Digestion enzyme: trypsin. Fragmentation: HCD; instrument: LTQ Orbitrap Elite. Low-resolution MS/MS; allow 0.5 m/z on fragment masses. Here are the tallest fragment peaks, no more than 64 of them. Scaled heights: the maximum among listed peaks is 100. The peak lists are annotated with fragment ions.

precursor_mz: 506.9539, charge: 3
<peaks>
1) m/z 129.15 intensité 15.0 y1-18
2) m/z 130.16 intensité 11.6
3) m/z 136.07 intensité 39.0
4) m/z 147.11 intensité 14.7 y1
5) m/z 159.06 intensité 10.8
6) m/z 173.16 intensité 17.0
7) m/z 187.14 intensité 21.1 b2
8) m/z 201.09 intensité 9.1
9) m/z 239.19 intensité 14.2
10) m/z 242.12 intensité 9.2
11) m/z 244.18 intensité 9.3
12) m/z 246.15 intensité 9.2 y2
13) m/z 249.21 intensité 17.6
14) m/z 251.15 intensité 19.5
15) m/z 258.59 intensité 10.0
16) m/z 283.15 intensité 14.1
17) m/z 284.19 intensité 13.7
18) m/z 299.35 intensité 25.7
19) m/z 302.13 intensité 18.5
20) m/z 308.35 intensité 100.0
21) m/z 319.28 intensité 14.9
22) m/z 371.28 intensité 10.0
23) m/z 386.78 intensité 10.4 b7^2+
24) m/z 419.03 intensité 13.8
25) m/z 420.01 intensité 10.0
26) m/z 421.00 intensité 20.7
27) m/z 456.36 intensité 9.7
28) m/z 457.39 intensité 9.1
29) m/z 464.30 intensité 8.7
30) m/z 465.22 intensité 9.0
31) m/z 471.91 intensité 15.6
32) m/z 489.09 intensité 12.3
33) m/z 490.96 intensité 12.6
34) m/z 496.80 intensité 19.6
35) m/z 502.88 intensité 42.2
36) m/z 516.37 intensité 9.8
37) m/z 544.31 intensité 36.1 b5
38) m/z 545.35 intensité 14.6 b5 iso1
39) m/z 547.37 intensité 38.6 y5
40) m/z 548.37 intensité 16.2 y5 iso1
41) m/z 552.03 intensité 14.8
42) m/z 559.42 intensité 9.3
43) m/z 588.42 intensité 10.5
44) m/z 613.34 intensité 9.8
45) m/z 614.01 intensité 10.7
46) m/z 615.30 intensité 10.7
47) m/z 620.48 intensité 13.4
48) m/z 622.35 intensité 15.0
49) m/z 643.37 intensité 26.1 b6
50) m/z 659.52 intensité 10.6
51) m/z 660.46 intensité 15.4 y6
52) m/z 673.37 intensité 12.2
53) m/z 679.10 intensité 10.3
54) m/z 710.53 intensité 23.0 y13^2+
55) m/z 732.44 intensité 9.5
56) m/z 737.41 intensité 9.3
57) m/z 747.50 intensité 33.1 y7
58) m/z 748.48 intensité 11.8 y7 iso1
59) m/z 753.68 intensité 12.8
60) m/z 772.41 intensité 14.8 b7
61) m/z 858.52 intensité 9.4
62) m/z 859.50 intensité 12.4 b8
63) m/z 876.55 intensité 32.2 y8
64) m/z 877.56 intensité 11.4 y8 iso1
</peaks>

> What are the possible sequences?
VSRNSVESISTIVK - 99%

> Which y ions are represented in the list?
y1, y2, y5, y6, y7, y8 and y13.

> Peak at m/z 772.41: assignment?
The peak at m/z 772.41 is assigned to b7, which represents the first 7 residues (VSRNSVE), charge 1+.

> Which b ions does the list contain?
b2, b5, b6, b7 and b8.